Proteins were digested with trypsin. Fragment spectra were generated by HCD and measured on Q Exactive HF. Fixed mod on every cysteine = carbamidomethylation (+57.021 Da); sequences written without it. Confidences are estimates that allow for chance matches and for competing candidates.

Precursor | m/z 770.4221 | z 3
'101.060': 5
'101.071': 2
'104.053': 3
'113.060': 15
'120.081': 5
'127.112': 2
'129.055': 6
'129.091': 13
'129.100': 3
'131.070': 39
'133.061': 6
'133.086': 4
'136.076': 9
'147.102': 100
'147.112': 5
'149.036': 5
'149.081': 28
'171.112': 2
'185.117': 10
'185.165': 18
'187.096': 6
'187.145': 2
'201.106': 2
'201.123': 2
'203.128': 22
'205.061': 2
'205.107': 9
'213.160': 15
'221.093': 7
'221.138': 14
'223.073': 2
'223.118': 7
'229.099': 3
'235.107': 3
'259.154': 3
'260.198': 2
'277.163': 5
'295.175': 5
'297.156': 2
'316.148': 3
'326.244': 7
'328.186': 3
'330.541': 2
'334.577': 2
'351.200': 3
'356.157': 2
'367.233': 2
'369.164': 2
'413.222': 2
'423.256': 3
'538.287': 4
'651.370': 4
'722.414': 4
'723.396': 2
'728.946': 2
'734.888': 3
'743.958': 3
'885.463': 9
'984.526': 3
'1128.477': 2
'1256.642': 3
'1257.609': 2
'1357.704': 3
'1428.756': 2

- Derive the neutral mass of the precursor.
  Multiplying (m/z − 1.00728) by 3 gives a neutral mass of 2308.244 Da.

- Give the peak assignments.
  104.05 immonium M | 136.08 immonium Y | 147.11 y1 | 185.17 a2 | 213.16 b2 | 260.20 y2 | 326.24 b3 | 423.26 y3 | 538.29 y4 | 651.37 y5 | 722.41 y6 | 885.46 y7 | 984.53 y8 | 1256.64 y12 | 1357.70 y13 | 1428.76 y14

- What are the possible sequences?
  VILVDPMLATGGSAVYAIDYLK
Assignment confidence: 0.99

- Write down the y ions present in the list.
  y1, y2, y3, y4, y5, y6, y7, y8, y12, y13 and y14.